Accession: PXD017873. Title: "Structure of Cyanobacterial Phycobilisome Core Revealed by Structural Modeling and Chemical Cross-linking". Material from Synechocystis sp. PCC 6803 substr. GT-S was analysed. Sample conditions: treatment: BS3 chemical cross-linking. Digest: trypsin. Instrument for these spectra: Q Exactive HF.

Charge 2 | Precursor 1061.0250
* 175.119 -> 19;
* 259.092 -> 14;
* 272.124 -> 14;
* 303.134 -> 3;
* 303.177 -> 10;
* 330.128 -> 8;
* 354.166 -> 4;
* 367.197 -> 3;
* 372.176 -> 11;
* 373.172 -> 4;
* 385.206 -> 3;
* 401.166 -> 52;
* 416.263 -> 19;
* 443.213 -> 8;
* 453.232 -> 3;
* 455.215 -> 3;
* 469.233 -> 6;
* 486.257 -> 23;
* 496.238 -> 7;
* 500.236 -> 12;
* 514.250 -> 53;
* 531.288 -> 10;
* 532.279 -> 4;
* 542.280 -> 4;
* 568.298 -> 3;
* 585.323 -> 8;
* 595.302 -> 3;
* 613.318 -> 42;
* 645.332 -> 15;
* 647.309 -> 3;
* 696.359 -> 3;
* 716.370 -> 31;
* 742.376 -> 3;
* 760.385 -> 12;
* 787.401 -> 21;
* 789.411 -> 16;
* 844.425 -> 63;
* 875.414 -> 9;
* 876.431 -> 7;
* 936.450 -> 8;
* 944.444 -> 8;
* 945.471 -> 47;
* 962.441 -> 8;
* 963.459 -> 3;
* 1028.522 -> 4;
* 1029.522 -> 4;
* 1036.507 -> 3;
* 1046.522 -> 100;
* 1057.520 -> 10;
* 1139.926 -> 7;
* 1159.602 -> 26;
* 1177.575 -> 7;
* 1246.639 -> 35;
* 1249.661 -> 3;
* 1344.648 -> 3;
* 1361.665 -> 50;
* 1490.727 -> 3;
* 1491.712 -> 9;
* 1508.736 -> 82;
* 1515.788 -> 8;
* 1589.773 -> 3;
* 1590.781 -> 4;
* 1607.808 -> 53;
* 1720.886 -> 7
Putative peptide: AAEEIVFDSITTGAANDLQR
Confidence: 99%
Modified residues: none
Calculated monoisotopic mass: 2120.0386 Da
Mass error: -1.5 ppm
Share of listed intensity explained: 89%
Bonds covered: 17 of 19
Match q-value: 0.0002
Protein match: ATP-dependent zinc metalloprotease FtsH 4 (ftsH4, P73437)
Organism: Synechocystis sp.
Order not shown by the fragments: A1-E3
Assigned peaks: 175.119 -> y1; 259.092 -> internal EE; 272.124 -> b3; 303.177 -> y2; 330.128 -> internal AEE; 354.166 -> internal EEI-H2O; 372.176 -> internal EEI; 373.172 -> a4; 401.166 -> b4; 416.263 -> y3; 443.213 -> internal AEEI; 486.257 -> a5; 496.238 -> b5-H2O; 514.250 -> b5; 531.288 -> y4; 585.323 -> a6; 595.302 -> b6-H2O; 613.318 -> b6; 645.332 -> y5; 716.370 -> y6; 742.376 -> b7-H2O; 760.385 -> b7; 787.401 -> y7; 844.425 -> y8; 875.414 -> b8; 944.444 -> b9-H2O; 945.471 -> y9; 962.441 -> b9; 1028.522 -> y10-H2O; 1029.522 -> y10-H2O isotope; 1046.522 -> y10; 1057.520 -> b10-H2O; 1159.602 -> y11; 1246.639 -> y12; 1344.648 -> y13-NH3; 1361.665 -> y13; 1490.727 -> y14-H2O; 1491.712 -> y14-NH3; 1508.736 -> y14; 1590.781 -> b16; 1607.808 -> y15; 1720.886 -> y16